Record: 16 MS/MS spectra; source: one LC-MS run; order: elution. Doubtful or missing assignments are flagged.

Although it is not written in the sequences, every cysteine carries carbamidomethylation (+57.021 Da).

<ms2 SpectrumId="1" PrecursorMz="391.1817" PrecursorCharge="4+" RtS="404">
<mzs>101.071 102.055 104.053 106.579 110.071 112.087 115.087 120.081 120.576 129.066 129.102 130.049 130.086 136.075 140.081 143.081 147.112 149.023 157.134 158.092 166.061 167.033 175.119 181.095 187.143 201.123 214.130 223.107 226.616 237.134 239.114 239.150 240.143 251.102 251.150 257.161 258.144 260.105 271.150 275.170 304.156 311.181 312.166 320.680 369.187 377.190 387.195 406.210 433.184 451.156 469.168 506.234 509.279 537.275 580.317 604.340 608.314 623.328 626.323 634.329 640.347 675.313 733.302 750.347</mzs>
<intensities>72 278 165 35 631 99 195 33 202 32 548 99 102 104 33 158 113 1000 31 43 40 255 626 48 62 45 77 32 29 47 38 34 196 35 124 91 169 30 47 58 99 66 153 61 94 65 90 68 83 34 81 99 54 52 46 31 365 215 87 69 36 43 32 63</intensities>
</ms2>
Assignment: no peptide assigned
Precursor neutral mass: 1560.698 Da

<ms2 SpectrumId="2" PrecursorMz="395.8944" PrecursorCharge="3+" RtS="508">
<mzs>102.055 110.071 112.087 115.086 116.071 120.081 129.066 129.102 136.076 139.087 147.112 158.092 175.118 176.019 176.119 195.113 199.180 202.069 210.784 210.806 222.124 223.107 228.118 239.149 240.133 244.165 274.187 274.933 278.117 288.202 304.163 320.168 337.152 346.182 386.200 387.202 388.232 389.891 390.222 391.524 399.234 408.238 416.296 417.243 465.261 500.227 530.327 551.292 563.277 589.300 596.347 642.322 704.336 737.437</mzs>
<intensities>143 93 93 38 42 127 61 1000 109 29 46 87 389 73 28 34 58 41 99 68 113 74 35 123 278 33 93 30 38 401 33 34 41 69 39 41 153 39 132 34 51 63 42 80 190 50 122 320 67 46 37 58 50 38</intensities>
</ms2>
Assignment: QKNERLELR - 99%
Modified residues: none | Molecular formula: C49H88N18O16 | Calculated monoisotopic mass: 1184.6626 Da | Explained intensity: 41% | Precursor neutral mass: 1184.661 Da | Order not fixed by the main ion series: Q1-K2, E4-R5
Fragment ions:
y1 175.118
y2 288.202
y3 417.243
y4 530.327
y6++ 408.238
y7++ 465.261
y1-NH3 158.092
y3-H2O 399.234
b2-H2O 239.149
b2-NH3 240.133
b2-H2O++ 120.081
precursor-H2O+++ 389.891
precursor-NH3+++ 390.222
imm. E 102.055
imm. R-NH3 112.087

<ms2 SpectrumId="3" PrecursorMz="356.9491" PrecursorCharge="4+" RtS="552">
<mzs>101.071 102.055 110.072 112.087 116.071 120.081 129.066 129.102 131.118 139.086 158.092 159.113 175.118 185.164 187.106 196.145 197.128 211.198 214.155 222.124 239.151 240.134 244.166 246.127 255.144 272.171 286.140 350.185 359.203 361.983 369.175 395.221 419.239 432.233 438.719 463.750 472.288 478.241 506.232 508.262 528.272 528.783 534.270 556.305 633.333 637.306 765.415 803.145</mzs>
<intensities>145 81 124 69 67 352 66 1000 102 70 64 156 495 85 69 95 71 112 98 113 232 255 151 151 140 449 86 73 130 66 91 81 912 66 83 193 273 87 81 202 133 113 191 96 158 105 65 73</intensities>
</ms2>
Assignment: IQKEHRVDFPR - 99%
Modified residues: none | Molecular formula: C63H101N21O17 | Calculated monoisotopic mass: 1423.7684 Da | Explained intensity: 48% | Precursor neutral mass: 1423.767 Da | Order not fixed by the main ion series: I1-K3
Fragment ions:
y1 175.118
y2 272.171
y3 419.239
y4 534.270
y5 633.333
y6++ 395.221
y7++ 463.750
y8++ 528.272
y1-NH3 158.092
y2-NH3 255.144
a2 214.155
internal HRVD 508.262
imm. Q 101.071
imm. E 102.055
imm. H 110.072
imm. R-NH3 112.087
imm. F 120.081

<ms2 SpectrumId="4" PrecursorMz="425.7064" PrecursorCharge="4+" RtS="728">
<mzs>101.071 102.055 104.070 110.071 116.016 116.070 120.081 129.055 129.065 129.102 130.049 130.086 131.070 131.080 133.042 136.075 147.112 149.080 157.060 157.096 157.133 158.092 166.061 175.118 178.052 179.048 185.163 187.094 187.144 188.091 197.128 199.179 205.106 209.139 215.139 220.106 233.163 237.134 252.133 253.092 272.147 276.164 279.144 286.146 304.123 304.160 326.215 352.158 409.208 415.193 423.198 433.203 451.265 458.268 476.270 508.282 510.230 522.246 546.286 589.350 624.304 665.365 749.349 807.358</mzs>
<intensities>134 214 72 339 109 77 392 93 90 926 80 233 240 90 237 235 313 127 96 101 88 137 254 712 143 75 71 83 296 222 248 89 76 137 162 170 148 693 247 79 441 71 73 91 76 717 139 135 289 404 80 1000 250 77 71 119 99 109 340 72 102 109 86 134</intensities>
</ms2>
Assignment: VHDASKLDCQLEER - 99%
Modified residues: only the fixed ones | Molecular formula: C69H114N22O26S | Calculated monoisotopic mass: 1698.7995 Da | Explained intensity: 40% | Precursor neutral mass: 1698.796 Da | Order not fixed by the main ion series: V1-H2, K6-Q10
Fragment ions:
y1 175.118
y2 304.160
y3 433.203
y4 546.286
b2 237.134
b3 352.158
b4 423.198
b5 510.230
y1-NH3 158.092
y3-H2O 415.193
a2 209.139
imm. Q 101.071
imm. E 102.055
imm. H 110.071
imm. C(cam) 133.042

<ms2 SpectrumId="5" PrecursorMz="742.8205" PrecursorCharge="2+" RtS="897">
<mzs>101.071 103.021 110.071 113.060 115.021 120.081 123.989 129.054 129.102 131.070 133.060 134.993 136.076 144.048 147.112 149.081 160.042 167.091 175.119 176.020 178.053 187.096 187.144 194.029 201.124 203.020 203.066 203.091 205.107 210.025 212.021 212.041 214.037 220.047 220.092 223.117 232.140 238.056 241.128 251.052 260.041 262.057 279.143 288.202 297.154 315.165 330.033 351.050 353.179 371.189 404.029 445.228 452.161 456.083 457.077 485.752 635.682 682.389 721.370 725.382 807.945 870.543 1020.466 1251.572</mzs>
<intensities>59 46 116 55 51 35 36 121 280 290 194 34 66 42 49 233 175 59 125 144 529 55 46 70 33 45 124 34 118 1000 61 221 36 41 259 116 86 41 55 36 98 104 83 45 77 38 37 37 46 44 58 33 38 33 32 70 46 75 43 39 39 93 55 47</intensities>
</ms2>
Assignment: LAQCYQEGDSLSN - 60%
Precursor neutral mass: 1483.626 Da
Fragment ions:
y1 133.060
y2 220.092
y2-NH3 203.066
y3-H2O 315.165
imm. Q 101.071
imm. Y 136.076

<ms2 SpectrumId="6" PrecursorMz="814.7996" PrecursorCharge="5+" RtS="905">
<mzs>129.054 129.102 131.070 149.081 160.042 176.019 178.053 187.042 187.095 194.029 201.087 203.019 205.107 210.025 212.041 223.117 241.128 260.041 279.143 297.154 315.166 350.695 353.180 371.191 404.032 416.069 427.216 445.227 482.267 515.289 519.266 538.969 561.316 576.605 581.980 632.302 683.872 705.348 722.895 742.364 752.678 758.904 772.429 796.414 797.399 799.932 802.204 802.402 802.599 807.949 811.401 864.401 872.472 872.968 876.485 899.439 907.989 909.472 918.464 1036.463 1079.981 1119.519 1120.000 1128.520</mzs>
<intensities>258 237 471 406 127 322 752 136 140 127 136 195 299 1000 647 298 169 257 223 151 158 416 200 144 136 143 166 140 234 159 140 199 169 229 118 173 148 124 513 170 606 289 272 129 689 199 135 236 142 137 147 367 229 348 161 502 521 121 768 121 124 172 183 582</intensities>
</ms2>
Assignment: FIPRPRPAAPPPM(+15.99)VAEAPSGGTEPGSEGERAEDSGQRPR - 60%
Precursor neutral mass: 4068.962 Da
Fragment ions:
y6++ 350.695
y16++ 864.401
y16+++ 576.605
y20++ 1036.463
y21++ 1079.981
y22++ 1128.520
y22+++ 752.678
b13++ 722.895
b13+++ 482.267
b14++ 772.429
b14+++ 515.289
b15++ 807.949
b15+++ 538.969
b16++ 872.472
b16+++ 581.980
b17++ 907.989
y7-H2O 797.399
y22-NH3++ 1120.000
precursor-NH3^5 811.401
internal VAEA 371.191
b16++ iso1 872.968

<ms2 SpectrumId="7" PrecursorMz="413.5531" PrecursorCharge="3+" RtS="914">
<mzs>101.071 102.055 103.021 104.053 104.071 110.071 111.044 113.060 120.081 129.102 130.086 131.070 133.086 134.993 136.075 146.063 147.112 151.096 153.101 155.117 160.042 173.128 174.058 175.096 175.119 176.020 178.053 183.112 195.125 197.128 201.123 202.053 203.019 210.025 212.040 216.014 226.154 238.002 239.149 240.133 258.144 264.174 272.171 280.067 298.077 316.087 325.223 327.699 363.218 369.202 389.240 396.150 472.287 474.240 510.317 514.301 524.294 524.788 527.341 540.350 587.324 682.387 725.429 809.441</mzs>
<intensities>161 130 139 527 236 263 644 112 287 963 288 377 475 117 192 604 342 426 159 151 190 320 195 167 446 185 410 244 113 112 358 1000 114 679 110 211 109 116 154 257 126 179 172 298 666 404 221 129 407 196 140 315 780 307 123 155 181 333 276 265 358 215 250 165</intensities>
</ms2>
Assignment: (+42.01)-MQKYEKLEK - 95%
Modified residues: acetylation on the N-terminus | Molecular formula: C55H91N13O17S | Calculated monoisotopic mass: 1237.6377 Da | Explained intensity: 24% | Precursor neutral mass: 1237.637 Da | Order not fixed by the main ion series: Q2-K3, Y4-K6, L7-E8
Fragment ions:
y1 147.112
y3 389.240
y3++ 195.125
y6 809.441
b1 174.058
y1-H2O 129.102
y1-NH3 130.086
y2-H2O 258.144
y8-H2O++ 524.294
y8-NH3++ 524.788
a1 146.063
imm. Q 101.071
imm. E 102.055
imm. M 104.053
imm. Y 136.075

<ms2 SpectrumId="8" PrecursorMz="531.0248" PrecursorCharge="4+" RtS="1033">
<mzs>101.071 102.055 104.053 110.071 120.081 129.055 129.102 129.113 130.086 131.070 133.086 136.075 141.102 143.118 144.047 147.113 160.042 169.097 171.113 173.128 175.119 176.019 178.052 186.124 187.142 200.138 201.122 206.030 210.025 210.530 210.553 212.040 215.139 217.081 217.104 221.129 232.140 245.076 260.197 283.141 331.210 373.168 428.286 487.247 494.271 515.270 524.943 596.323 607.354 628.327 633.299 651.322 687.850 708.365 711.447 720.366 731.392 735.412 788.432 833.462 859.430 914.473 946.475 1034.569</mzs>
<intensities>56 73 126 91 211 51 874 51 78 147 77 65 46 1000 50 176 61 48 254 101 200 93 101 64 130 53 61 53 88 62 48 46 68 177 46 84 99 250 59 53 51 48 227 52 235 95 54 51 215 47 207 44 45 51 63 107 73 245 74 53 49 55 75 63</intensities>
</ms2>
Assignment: AVDEMNGKELNGKQIYVGR - 90%; or AVEEMNGKDLNGKQIYVGR - 5%
Different peptides fit this precursor.
Modified residues: none | Molecular formula: C90H149N27O30S | Calculated monoisotopic mass: 2120.0684 Da | Explained intensity: 36% | Precursor neutral mass: 2120.070 Da | Order not fixed by the main ion series: A1-V2, D3-M5, N6-L10, N11-K13
Fragment ions (first sequence):
y1 175.119
y2 232.140
y3 331.210
y4 494.271
y5 607.354
y6 735.412
y9 1034.569
y14++ 788.432
b2 171.113
a2 143.118
imm. Q 101.071
imm. E 102.055
imm. M 104.053
imm. R 129.113
imm. Y 136.075

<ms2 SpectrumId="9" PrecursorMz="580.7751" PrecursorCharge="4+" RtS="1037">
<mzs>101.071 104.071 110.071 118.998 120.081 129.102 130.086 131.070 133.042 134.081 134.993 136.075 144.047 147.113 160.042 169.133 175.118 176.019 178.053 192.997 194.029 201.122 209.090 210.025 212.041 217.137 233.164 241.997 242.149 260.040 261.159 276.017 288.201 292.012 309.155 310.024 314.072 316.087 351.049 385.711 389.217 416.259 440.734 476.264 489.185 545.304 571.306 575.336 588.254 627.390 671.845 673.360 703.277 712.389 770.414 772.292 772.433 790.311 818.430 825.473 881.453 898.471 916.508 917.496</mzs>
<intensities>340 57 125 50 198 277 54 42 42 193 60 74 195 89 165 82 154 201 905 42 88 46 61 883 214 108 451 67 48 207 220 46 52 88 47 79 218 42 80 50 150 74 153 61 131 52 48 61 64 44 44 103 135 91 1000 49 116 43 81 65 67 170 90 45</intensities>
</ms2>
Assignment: RGCDVDSTSSSGNTALHVAVMR - 90%
Modified residues: only the fixed ones | Molecular formula: C91H154N32O35S2 | Calculated monoisotopic mass: 2319.0696 Da | Explained intensity: 11% | Precursor neutral mass: 2319.071 Da | Order not fixed by the main ion series: R1-D4, T8-S9, S10-A15, A19-M21
Fragment ions:
y1 175.118
y4 476.264
y5 575.336
y6 712.389
y7 825.473
y13++ 671.845
b4 489.185
b5 588.254
b6 703.277
b7 790.311
imm. H 110.071
imm. C(cam) 133.042

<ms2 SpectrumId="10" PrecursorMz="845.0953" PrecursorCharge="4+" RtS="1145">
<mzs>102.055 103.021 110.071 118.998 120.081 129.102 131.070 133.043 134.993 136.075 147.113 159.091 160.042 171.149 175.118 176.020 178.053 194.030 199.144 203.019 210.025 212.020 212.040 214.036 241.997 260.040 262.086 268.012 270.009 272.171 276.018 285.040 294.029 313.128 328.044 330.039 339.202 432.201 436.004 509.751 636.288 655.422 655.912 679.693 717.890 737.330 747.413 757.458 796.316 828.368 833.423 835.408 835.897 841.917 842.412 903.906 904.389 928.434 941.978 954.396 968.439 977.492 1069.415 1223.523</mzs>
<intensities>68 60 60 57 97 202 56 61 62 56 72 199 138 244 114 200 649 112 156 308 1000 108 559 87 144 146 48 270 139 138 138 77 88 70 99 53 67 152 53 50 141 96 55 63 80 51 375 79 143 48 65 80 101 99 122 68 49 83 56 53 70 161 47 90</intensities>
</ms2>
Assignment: AAGRDGDRVCGPSSSFGEEDEEDSACGFCPR - 90%
Modified residues: only the fixed ones | Molecular formula: C133H201N43O55S3 | Calculated monoisotopic mass: 3376.3415 Da | Explained intensity: 13% | Precursor neutral mass: 3376.352 Da | Order not fixed by the main ion series: A1-S15, F16-E18, E19-E22, S24-A25, G27-F28
Fragment ions:
y1 175.118
y2 272.171
y3 432.201
y5 636.288
y6 796.316
y8 954.396
y9 1069.415
b15++ 737.330
b18++ 903.906
imm. E 102.055
imm. F 120.081
imm. C(cam) 133.043

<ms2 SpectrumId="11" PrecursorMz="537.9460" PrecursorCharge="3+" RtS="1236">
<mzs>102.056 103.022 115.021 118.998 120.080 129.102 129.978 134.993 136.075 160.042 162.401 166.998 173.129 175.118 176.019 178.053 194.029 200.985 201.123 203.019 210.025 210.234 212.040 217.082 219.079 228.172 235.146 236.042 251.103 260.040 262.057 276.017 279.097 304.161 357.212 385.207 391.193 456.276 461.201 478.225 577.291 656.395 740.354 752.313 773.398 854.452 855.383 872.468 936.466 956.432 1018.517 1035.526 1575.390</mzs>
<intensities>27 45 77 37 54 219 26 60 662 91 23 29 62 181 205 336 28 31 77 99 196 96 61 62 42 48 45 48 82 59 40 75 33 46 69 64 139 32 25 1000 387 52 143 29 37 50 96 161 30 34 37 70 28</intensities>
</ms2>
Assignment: VKEVSLTDYVSSER - 98%
Modified residues: none | Molecular formula: C69H114N18O26 | Calculated monoisotopic mass: 1610.8152 Da | Explained intensity: 61% | Precursor neutral mass: 1610.816 Da | Order not fixed by the main ion series: V1-K2, S5-L6
Fragment ions:
y1 175.118
y2 304.161
y3 391.193
y4 478.225
y5 577.291
y6 740.354
y7 855.383
y8 956.432
b2 228.172
b3 357.212
b4 456.276
b6 656.395
b8 872.468
b9 1035.526
y4-NH3 461.201
b8-H2O 854.452
internal SL-CO 173.129
internal SL 201.123
internal TD 217.082
internal DY-CO 251.103
internal DY 279.097
imm. E 102.056
imm. Y 136.075

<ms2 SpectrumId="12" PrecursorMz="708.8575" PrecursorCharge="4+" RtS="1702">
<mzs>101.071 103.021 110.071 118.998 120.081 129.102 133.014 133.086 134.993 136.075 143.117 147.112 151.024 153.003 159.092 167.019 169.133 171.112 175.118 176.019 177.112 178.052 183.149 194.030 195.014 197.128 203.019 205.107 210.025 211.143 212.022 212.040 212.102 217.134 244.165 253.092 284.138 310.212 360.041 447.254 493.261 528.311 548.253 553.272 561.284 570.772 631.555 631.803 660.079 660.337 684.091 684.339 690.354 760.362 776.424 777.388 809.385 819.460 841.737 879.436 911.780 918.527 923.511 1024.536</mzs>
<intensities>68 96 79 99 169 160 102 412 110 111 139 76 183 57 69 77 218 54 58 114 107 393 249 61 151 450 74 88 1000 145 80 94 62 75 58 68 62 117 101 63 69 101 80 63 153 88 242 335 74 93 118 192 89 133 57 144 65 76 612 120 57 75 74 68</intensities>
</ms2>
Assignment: VPLPFHVEQEAREGEEWERELPR - 90%
Modified residues: none | Molecular formula: C126H190N36O39 | Calculated monoisotopic mass: 2831.3991 Da | Explained intensity: 35% | Precursor neutral mass: 2831.401 Da | Order not fixed by the main ion series: H6-E16, W17-P22
Fragment ions:
y1 175.118
y7++ 493.261
y18+++ 760.362
y19+++ 809.385
y20+++ 841.737
y20++++ 631.555
y21+++ 879.436
y22+++ 911.780
y22++++ 684.091
b2 197.128
b3 310.212
a2 169.133
imm. Q 101.071
imm. H 110.071
imm. F 120.081
imm. W 159.092
y20++++ iso1 631.803
y22++++ iso1 684.339

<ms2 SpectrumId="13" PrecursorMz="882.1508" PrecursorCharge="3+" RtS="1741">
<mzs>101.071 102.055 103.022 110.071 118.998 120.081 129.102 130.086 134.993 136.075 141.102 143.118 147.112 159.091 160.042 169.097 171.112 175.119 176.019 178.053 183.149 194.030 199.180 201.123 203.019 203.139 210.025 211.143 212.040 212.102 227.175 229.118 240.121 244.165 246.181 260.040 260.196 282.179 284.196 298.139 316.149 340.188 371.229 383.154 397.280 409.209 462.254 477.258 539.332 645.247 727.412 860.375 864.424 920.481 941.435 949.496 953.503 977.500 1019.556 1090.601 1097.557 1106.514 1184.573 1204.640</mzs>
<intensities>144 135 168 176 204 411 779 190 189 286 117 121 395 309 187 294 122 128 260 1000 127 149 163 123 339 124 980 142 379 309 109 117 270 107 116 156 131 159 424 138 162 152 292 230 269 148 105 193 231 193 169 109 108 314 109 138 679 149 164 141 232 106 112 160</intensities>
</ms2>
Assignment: GILILPAHTALSVSSSGSPESTPLGPR - 90%
Modified residues: none | Molecular formula: C116H194N32O38 | Calculated monoisotopic mass: 2643.4232 Da | Explained intensity: 19% | Precursor neutral mass: 2643.431 Da | Order not fixed by the main ion series: G1-I2, L5-S16, G17-S18, P19-E20, S21-T22, P23-P26
Fragment ions:
y1 175.119
y5 539.332
y7 727.412
y9 953.503
y9++ 477.258
y11 1097.557
b2 171.112
b3 284.196
b4 397.280
a2 143.118
imm. E 102.055
imm. H 110.071

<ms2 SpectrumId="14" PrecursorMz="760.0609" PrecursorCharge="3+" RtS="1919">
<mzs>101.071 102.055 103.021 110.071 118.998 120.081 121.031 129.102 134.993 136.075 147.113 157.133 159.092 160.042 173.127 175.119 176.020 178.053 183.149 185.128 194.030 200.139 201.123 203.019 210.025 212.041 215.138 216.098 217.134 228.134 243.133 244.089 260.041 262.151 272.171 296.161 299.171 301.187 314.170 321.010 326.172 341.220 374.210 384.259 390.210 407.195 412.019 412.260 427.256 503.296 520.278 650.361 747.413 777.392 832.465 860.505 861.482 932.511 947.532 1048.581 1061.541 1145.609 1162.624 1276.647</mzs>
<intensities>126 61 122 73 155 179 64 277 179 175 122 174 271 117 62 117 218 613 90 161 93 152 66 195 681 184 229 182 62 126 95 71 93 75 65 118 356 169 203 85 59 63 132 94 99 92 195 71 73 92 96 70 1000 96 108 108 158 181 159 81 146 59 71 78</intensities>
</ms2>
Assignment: ALNISDSSSQLNTSLPFLQSR - 99%
Modified residues: none | Molecular formula: C97H160N28O35 | Calculated monoisotopic mass: 2277.1601 Da | Explained intensity: 33% | Precursor neutral mass: 2277.161 Da | Order not fixed by the main ion series: A1-L2, S5-L11
Fragment ions:
y1 175.119
y2 262.151
y3 390.210
y4 503.296
y5 650.361
y6 747.413
y6++ 374.210
y7 860.505
y8 947.532
y9 1048.581
y10 1162.624
b2 185.128
b3 299.171
b4 412.260
y10-NH3 1145.609
a2 157.133
a4 384.259
internal LNI 341.220
imm. Q 101.071
imm. F 120.081

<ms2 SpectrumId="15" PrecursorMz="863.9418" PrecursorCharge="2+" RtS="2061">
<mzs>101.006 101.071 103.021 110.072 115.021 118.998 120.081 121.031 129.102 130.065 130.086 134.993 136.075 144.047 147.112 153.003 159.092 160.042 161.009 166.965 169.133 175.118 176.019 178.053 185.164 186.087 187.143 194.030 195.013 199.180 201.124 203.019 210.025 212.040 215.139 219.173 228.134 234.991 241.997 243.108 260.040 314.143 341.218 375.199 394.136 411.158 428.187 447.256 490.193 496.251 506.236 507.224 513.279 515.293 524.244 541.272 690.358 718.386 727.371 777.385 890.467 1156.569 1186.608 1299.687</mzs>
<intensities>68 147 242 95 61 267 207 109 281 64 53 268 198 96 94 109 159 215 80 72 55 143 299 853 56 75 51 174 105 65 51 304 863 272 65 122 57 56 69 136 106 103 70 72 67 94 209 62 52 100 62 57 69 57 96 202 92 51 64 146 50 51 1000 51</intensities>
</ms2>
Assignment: ANQNIPEELVLMAER - 99%
Modified residues: none | Molecular formula: C73H123N21O25S | Calculated monoisotopic mass: 1725.8720 Da | Explained intensity: 24% | Precursor neutral mass: 1725.869 Da | Order not fixed by the main ion series: A1-N2, P6-L9, V10-L11, A13-E14
Fragment ions:
y1 175.118
y3 375.199
y4 506.236
y6 718.386
y10 1186.608
y11 1299.687
b2 186.087
b3 314.143
b4 428.187
b5 541.272
b4-NH3 411.158
b5-NH3 524.244
a5 513.279
imm. Q 101.071

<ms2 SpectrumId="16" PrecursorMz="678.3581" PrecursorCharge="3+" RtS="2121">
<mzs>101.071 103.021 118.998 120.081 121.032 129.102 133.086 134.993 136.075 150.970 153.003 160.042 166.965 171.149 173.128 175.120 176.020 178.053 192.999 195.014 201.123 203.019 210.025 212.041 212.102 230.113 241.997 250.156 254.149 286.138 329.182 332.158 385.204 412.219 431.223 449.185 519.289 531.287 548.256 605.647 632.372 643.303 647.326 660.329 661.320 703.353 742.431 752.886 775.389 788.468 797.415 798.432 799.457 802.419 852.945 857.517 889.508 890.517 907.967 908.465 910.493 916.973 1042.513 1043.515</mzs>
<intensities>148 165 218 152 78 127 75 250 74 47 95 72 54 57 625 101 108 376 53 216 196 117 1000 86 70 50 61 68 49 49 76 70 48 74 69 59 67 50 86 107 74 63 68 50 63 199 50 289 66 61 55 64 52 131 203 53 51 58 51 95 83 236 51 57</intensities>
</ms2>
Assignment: SIQTVVSCLFNPENRLR - 90%
Modified residues: only the fixed ones | Molecular formula: C87H145N27O27S | Calculated monoisotopic mass: 2032.0524 Da | Explained intensity: 33% | Precursor neutral mass: 2032.052 Da | Order not fixed by the main ion series: S1-I2, S7-L16
Fragment ions:
y1 175.120
y11++ 703.353
y12++ 752.886
y13++ 802.419
y14++ 852.945
y15++ 916.973
b2 201.123
b3 329.182
y15-H2O++ 907.967
y15-NH3++ 908.465
b4-H2O 412.219
a2 173.128
imm. Q 101.071
imm. F 120.081

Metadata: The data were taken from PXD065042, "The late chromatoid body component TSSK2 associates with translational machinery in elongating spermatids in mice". The origin of the sample is Mus musculus. The sample: strain: C57BL/6; material: testis lysate; treatment: anti-TSSK2 immunoprecipitation; extract: co-immunoprecipitation on Protein G beads. Proteins were cut into peptides with trypsin. The peptide ions were fragmented by HCD; the mass spectrometer was Q Exactive HF.